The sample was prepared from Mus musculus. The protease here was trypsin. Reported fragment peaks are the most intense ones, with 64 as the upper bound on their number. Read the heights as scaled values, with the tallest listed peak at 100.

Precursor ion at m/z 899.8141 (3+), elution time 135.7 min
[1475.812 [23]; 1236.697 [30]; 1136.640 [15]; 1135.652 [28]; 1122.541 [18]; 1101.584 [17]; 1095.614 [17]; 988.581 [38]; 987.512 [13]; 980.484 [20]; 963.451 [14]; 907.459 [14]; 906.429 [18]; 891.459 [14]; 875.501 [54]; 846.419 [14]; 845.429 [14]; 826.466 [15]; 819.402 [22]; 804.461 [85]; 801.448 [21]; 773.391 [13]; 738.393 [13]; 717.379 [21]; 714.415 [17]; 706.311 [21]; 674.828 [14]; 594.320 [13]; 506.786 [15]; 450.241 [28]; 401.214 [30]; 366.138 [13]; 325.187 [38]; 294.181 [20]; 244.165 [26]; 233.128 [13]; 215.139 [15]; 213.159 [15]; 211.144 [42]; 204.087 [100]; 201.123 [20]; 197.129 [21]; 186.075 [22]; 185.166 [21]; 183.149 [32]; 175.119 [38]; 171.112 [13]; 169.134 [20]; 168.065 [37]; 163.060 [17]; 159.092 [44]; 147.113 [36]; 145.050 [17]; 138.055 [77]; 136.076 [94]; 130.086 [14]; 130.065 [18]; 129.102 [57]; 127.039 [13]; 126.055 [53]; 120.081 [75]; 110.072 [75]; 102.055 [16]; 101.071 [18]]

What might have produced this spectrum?
(-17.03)-QAGLDTHLSGKEQLTFLAPLNSVFK
Chance of being right: 99%

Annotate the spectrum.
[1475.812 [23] unassigned; 1236.697 [30] y11; 1136.640 [15] unassigned; 1135.652 [28] y10; 1122.541 [18] unassigned; 1101.584 [17] unassigned; 1095.614 [17] unassigned; 988.581 [38] y9; 987.512 [13] unassigned; 980.484 [20] unassigned; 963.451 [14] b10; 907.459 [14] unassigned; 906.429 [18] b9; 891.459 [14] unassigned; 875.501 [54] y8; 846.419 [14] b16-H2O++; 845.429 [14] unassigned; 826.466 [15] unassigned; 819.402 [22] b8; 804.461 [85] y7; 801.448 [21] unassigned; 773.391 [13] unassigned; 738.393 [13] unassigned; 717.379 [21] unassigned; 714.415 [17] unassigned; 706.311 [21] b7; 674.828 [14] b13++; 594.320 [13] y5; 506.786 [15] unassigned; 450.241 [28] unassigned; 401.214 [30] unassigned; 366.138 [13] unassigned; 325.187 [38] int. PLN; 294.181 [20] y2; 244.165 [26] unassigned; 233.128 [13] unassigned; 215.139 [15] unassigned; 213.159 [15] unassigned; 211.144 [42] unassigned; 204.087 [100] unassigned; 201.123 [20] unassigned; 197.129 [21] y3++; 186.075 [22] unassigned; 185.166 [21] unassigned; 183.149 [32] unassigned; 175.119 [38] unassigned; 171.112 [13] unassigned; 169.134 [20] unassigned; 168.065 [37] unassigned; 163.060 [17] unassigned; 159.092 [44] unassigned; 147.113 [36] y1; 145.050 [17] unassigned; 138.055 [77] unassigned; 136.076 [94] unassigned; 130.086 [14] y1-NH3; 130.065 [18] unassigned; 129.102 [57] y1-H2O; 127.039 [13] unassigned; 126.055 [53] unassigned; 120.081 [75] F immonium; 110.072 [75] H immonium; 102.055 [16] E immonium; 101.071 [18] Q immonium]

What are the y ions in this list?
y1, y2, y3, y5, y7, y8, y9, y10 and y11.

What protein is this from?
Transforming growth factor-beta-induced protein ig-h3 (Tgfbi, P82198), residues 397 to 421.

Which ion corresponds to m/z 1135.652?
The peak at m/z 1135.652 is assigned to y10, which represents the last 10 residues (FLAPLNSVFK), charge 1+.